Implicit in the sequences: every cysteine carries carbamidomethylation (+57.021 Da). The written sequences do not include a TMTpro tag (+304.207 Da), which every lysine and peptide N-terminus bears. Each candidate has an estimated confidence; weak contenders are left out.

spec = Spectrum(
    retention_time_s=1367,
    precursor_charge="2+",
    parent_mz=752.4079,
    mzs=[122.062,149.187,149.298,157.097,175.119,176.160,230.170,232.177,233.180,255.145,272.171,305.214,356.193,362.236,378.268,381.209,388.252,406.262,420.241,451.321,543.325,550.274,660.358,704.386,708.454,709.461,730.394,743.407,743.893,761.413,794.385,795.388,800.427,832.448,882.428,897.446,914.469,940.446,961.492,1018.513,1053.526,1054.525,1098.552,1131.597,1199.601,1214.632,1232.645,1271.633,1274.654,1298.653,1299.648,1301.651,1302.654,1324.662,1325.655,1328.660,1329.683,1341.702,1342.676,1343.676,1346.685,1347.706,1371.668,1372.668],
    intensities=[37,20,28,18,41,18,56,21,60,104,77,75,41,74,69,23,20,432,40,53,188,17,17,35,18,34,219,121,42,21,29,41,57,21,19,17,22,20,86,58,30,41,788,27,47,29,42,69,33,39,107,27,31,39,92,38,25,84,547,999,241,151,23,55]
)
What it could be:
1) TPSNGAEGLTPR (99%)
Mods: only the fixed ones
Molecular formula: C57[13C]7H107N17[15N]2O22
Backbone bonds with an ion: 10 of 11
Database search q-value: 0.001
Ion assignments:
m/z 1098.552: y11
m/z 406.262: b1
m/z 543.325: y5
m/z 743.407: y7
m/z 255.145: y2-NH3
m/z 961.492: b7
m/z 272.171: y2
m/z 305.214: cleaved tag
m/z 378.268: a1
m/z 1018.513: b8
m/z 800.427: y8
m/z 1232.645: b10
m/z 743.893: precursor-NH3 2+
m/z 175.119: y1
m/z 356.193: y3-NH3
m/z 704.386: b4
m/z 1214.632: b10-H2O
m/z 1131.597: b9
m/z 914.469: y9
m/z 832.448: b6
m/z 761.413: b5
m/z 897.446: y9-NH3

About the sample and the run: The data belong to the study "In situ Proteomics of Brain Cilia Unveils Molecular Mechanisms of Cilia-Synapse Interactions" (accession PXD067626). This one is from Mus musculus. Streptavidin bead enrichment of biotinylated proteins, on-bead trypsin digestion, TMTpro labelling, pooling, high-pH reversed-phase fractionation (6 or 12 fractions); nanoLC on Accucore C18 with FAIMS on Orbitrap Exploris 480 or Ascend, HCD MS2. Experimental condition: extract: streptavidin-enriched biotinylated proteins; fraction: fraction 4. Digestion of the proteins employed trypsin. The technique used to fragment the peptides was HCD.